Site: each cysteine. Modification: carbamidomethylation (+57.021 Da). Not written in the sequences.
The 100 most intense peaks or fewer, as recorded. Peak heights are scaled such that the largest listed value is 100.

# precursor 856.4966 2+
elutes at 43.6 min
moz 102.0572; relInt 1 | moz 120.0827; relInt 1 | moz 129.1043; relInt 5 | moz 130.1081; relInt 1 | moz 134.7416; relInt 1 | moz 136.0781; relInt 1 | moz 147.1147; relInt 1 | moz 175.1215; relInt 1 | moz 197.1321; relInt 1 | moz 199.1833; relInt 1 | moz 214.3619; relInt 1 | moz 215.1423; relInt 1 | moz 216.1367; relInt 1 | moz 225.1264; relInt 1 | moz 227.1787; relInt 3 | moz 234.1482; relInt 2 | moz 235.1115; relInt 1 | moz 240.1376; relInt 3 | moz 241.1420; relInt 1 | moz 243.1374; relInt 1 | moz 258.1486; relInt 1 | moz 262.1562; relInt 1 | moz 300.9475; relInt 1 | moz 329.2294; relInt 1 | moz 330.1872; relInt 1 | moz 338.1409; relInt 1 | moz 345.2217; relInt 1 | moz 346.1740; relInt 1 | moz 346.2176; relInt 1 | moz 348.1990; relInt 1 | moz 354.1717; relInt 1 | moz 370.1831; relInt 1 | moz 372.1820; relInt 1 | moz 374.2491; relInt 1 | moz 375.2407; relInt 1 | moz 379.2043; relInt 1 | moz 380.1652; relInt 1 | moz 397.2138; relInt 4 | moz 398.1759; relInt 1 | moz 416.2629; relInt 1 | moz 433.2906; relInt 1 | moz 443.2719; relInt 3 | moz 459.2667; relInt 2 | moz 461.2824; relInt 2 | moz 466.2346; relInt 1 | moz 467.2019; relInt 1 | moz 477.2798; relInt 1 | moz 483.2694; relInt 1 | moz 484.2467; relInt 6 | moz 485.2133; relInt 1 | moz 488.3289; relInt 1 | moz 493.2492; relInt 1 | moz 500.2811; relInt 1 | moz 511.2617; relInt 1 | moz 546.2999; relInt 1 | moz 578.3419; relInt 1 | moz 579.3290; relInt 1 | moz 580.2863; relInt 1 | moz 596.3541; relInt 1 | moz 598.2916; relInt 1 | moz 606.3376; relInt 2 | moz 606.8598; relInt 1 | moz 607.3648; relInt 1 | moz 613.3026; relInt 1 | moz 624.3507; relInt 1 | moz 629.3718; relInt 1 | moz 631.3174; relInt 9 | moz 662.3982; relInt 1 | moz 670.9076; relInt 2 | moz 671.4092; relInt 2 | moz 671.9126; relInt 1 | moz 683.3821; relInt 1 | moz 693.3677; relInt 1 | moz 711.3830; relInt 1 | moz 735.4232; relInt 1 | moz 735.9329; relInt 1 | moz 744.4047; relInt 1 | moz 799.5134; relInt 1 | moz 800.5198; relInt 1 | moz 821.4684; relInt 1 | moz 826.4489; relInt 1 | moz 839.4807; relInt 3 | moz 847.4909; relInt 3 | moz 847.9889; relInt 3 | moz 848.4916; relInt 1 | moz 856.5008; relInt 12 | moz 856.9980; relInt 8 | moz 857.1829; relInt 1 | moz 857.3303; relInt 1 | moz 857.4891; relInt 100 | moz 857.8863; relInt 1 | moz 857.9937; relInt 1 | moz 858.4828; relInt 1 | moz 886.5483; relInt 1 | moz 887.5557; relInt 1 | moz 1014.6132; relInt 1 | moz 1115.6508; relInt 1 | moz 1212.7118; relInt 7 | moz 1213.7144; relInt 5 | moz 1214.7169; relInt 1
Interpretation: ELEKPTQSPTLILSR (99%)
Mods: none; Molecular formula: C75H130N20O25; Calculated monoisotopic mass: 1710.9516 Da; Precursor error: +15.8 ppm; Cleavages seen: 11 of 14; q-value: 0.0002; Order not fixed by the main ion series: E1-L2, P9-L11
Annotated peaks: [(856.5008, "precursor(2+)"), (856.9980, "precursor(2+) iso1"), (1212.7118, "y11"), (1213.7144, "y11 iso1"), (847.9889, "precursor-18(2+) iso1"), (847.4909, "precursor-18(2+)"), (670.9076, "y12(2+)"), (671.4092, "y12(2+) iso1"), (848.4916, "precursor-18(2+) iso2"), (243.1374, "b2"), (372.1820, "b3"), (1214.7169, "y11 iso2"), (886.5483, "y8"), (511.2617, "internal PTQSP"), (215.1423, "a2"), (225.1264, "b2-18"), (799.5134, "y7"), (606.8598, "y11(2+)"), (354.1717, "b3-18"), (375.2407, "y3"), (175.1215, "y1"), (887.5557, "y8 iso1"), (1115.6508, "y10"), (735.4232, "y13(2+)"), (500.2811, "b4"), (102.0572, "a1"), (671.9126, "y12(2+) iso2"), (488.3289, "y4"), (262.1562, "y2"), (800.5198, "y7 iso1"), (1014.6132, "y9"), (662.3982, "y12-17(2+)"), (826.4489, "b7"), (607.3648, "y11(2+) iso1")]

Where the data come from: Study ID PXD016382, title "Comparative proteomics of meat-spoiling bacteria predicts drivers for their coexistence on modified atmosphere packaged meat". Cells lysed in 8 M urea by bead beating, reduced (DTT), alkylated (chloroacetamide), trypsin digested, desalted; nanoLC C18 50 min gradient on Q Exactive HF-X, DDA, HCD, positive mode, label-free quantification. The sample: material: bacterial cells; medium: meat simulation medium; time: exponential growth phase. The enzyme used for digestion was trypsin. Precursors were fragmented using HCD; instrument: Q Exactive HF-X.